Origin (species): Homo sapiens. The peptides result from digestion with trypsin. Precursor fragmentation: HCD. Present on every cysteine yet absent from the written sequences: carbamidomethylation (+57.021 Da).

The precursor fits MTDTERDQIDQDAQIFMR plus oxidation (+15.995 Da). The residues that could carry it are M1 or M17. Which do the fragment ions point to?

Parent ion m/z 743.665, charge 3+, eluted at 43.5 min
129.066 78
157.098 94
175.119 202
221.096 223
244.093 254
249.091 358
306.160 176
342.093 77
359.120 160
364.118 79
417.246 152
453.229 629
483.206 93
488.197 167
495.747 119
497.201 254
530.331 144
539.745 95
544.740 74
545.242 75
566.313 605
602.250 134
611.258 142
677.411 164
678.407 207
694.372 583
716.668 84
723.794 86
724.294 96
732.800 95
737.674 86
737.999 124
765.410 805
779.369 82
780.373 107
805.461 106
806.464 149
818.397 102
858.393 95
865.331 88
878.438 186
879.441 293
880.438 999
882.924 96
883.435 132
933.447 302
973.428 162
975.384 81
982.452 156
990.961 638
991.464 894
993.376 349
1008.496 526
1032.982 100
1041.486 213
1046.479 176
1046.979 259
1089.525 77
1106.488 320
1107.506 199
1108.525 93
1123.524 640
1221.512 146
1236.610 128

Result: site M1, M[Oxidation]TDTERDQIDQDAQIFMR. The signal assigned to y6 at 765.410, y7 at 880.438 and y9 at 1123.524 is compatible with M1 and not with M17.

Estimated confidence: 99%
Identified fragments:
* 175.119 = y1
* 221.096 = a2
* 244.093 = internal DQ
* 249.091 = b2
* 306.160 = y2
* 359.120 = internal DQD
* 364.118 = b3
* 453.229 = y3
* 488.197 = b8-H2O^2
* 495.747 = y8-H2O^2
* 497.201 = b8^2
* 544.740 = b9-H2O^2
* 545.242 = b9-H2O^2 13C
* 566.313 = y4
* 602.250 = b10-H2O^2
* 611.258 = b10^2
* 694.372 = y5
* 723.794 = b12-H2O^2
* 724.294 = b12-NH3^2
* 732.800 = b12^2
* 737.674 = precursor-H2O^3
* 737.999 = precursor-NH3^3
* 765.410 = y6
* 818.397 = y13^2
* 865.331 = b7
* 880.438 = y7
* 882.924 = y14^2
* 933.447 = y15^2
* 975.384 = b8-H2O
* 982.452 = y16-NH3^2
* 990.961 = y16^2
* 991.464 = y8-NH3
* 1008.496 = y8
* 1041.486 = y17^2
* 1106.488 = b9
* 1123.524 = y9
* 1221.512 = b10
* 1236.610 = y10